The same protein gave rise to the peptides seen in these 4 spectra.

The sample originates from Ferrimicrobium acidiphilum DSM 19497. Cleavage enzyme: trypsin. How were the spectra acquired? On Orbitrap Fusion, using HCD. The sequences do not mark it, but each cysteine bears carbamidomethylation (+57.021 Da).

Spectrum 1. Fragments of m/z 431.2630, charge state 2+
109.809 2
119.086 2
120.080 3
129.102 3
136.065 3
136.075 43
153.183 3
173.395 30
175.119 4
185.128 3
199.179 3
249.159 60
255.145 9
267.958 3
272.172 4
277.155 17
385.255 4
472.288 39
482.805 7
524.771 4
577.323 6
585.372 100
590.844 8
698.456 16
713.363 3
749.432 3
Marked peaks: y1 175.119 | y2 272.172 | y3 385.255 | y4 472.288 | y5 585.372 | y6 698.456 | b2 277.155 | y2-NH3 255.145 | a2 249.159 | immonium Y 136.075
Ranking:
#1 YLLSLPR (prob. 99%)

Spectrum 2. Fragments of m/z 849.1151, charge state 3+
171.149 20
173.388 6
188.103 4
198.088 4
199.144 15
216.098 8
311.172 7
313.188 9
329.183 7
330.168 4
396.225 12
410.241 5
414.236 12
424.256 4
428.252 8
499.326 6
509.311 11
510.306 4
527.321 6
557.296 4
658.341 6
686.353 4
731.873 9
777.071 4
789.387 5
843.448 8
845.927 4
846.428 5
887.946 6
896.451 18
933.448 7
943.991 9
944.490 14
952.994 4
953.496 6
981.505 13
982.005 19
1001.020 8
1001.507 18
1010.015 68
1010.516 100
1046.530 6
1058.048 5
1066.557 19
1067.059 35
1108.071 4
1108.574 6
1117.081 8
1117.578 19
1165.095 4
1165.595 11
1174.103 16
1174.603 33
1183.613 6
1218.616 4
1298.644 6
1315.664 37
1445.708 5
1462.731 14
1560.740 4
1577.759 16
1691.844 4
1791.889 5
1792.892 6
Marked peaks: y8 933.448 | y9 1046.530 | y11 1218.616 | y12 1315.664 | y12++ 658.341 | y13 1462.731 | y13++ 731.873 | y14 1577.759 | y14++ 789.387 | y15++ 845.927 | y16 1791.889 | y16++ 896.451 | y17++ 952.994 | y18++ 981.505 | y19++ 1010.015 | y20++ 1066.557 | y21++ 1117.081 | y22++ 1174.103 | b2 199.144 | b3 313.188 | b4 414.236 | b5 527.321 | y12-NH3 1298.644 | y13-NH3 1445.708 | y14-NH3 1560.740 | y16-NH3++ 887.946 | y17-H2O++ 943.991 | y19-NH3++ 1001.507 | y20-NH3++ 1058.048 | y21-H2O++ 1108.071 | y21-NH3++ 1108.574 | y22-H2O++ 1165.095 | y22-NH3++ 1165.595 | b4-H2O 396.225 | b5-H2O 509.311 | a2 171.149 | a5 499.326 | precursor-NH3+++ 843.448 | int(NT-CO) 188.103 | int(NT-H2O) 198.088 | int(NT) 216.098 | int(NTL-H2O) 311.172 | int(NTL) 329.183 | int(TID) 330.168 | int(VNTL) 428.252 | y15++ 13C 846.428 | y17-H2O++ 13C 944.490 | y17++ 13C 953.496 | y18++ 13C 982.005 | y19++ 13C 1010.516 | y20++ 13C 1067.059 | y21++ 13C 1117.578 | y22++ 13C 1174.603 | y16 13C 1792.892
Ranking:
#1 VVNTLGGITIDFPTALKDHYSGLN (prob. 99%)

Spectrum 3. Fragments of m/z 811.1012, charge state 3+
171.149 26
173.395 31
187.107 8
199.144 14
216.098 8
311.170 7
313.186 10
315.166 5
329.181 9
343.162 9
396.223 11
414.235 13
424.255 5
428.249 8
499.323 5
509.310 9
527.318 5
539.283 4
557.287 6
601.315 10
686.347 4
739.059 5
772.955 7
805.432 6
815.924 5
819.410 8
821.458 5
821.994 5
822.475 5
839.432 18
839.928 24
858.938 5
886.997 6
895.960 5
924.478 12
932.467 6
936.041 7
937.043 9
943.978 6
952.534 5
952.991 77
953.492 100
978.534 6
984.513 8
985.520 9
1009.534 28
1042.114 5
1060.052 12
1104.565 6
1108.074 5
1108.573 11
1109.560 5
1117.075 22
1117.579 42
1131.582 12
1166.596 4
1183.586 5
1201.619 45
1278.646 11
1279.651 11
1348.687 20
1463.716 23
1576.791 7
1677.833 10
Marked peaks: y7 819.410 | y8 932.467 | y10 1104.565 | y11 1201.619 | y11++ 601.315 | y12 1348.687 | y13 1463.716 | y14 1576.791 | y15 1677.833 | y15++ 839.432 | y16++ 895.960 | y17++ 924.478 | y18++ 952.991 | y19++ 1009.534 | y20++ 1060.052 | y21++ 1117.075 | y22++ 1166.596 | b2 199.144 | b3 313.186 | b4 414.235 | b5 527.318 | y9-H2O 985.520 | y18-H2O++ 943.978 | y21-H2O++ 1108.074 | y21-NH3++ 1108.573 | b4-H2O 396.223 | b5-H2O 509.310 | a2 171.149 | a5 499.323 | precursor-NH3+++ 805.432 | int(NT) 216.098 | int(NTL-H2O) 311.170 | int(VNT) 315.166 | int(NTL) 329.181 | int(VNTL) 428.249 | y15++ 13C 839.928 | y18++ 13C 953.492 | y21++ 13C 1117.579
Ranking:
#1 VVNTLGGITIDFPTALKDHYSGL (prob. 99%)

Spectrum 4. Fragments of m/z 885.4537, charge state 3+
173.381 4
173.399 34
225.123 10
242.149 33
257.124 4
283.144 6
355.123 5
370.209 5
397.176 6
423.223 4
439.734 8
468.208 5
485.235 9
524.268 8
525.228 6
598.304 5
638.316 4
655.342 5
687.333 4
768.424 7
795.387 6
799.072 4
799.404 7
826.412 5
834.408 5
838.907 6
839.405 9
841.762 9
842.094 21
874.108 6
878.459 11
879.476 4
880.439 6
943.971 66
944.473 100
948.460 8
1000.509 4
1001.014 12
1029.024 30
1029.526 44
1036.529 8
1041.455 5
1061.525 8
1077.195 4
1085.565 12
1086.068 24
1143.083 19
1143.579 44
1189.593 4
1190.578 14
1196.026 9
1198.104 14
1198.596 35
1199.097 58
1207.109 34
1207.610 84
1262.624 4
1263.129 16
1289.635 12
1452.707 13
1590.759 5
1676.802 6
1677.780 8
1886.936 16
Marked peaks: y3 423.223 | y4 524.268 | y5 687.333 | y6 834.408 | y7 948.460 | y8 1061.525 | y9 1190.578 | y10 1289.635 | y11 1452.707 | y12++ 795.387 | y13 1676.802 | y13++ 838.907 | y15 1886.936 | y15++ 943.971 | y16++ 1000.509 | y17++ 1029.024 | y18++ 1085.565 | y19++ 1143.083 | y20++ 1207.109 | b2 242.149 | b3 370.209 | b4 485.235 | b6 655.342 | b7 768.424 | y20-H2O++ 1198.104 | y20-NH3++ 1198.596 | y21-NH3++ 1262.624 | b2-NH3 225.123 | b4-NH3 468.208 | b6-NH3 638.316 | int(QQ) 257.124 | int(PISHY) 598.304 | y13++ 13C 839.405 | y15++ 13C 944.473 | y17++ 13C 1029.526 | y18++ 13C 1086.068 | y19++ 13C 1143.579 | y20-NH3++ 13C 1199.097 | y20++ 13C 1207.610
Ranking:
#1 IQQDLGIPISHYVELNFYTFEK (prob. 99%)

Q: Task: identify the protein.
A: Putative transcriptional regulator YvhJ (yvhJ, A0A0D8FXJ1).

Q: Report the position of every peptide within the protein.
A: YLLSLPR (122-128), IQQDLGIPISHYVELNFYTFEK (169-190), VVNTLGGITIDFPTALKDHYSGL (191-213), VVNTLGGITIDFPTALKDHYSGLN (191-214).

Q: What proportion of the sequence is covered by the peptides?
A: Coverage by residue: 53 of 530 (10%).